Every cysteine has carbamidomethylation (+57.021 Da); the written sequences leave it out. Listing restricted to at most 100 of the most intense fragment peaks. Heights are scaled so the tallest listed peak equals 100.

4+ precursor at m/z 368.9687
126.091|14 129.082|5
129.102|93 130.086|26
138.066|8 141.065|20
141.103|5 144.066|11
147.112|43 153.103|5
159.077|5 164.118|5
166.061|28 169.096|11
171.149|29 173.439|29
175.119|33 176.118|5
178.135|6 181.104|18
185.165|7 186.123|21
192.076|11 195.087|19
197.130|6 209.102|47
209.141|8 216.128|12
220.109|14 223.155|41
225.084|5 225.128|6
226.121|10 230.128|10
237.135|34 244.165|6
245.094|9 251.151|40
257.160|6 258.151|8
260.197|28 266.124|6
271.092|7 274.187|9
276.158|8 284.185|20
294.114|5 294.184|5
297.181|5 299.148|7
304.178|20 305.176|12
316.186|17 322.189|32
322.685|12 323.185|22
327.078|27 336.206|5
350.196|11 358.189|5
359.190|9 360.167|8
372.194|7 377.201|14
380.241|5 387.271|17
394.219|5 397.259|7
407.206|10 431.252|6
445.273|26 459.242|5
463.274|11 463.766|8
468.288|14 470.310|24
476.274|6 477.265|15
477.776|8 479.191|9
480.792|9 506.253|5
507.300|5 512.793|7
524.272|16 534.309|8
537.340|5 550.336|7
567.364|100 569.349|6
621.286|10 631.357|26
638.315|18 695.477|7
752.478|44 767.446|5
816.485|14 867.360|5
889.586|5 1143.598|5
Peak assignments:
175.119 y1
274.187 y2
387.271 y3
534.309 y4
631.357 y5
316.186 y5++
816.485 y7
477.265 y8++
512.793 y9++
336.206 b3
257.160 y2-NH3
129.082 y2-NH3++
470.310 y4-CH4SO
567.364 y5-CH4SO
284.185 y5-CH4SO++
752.478 y7-CH4SO
445.273 y8-CH4SO++
480.792 y9-CH4SO++
171.149 a2
Peptide call: VVHLAHGKPM[+15.9949]IVR (probable, 90%)
Formula: C66H113N21O15S
Explained intensity: 27%
Bond coverage: 9 of 12
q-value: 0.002
From protein: Bifunctional protein GlmU (glmU, Q8RHM3)
Observed mass: 1471.846 Da

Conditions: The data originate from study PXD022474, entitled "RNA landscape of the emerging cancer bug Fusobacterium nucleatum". The specimen is from Fusobacterium nucleatum subsp. nucleatum ATCC 23726. Sample conditions: strain: ATCC 23726. The digestion used trypsin. Spectra were recorded on Orbitrap Fusion using HCD fragmentation.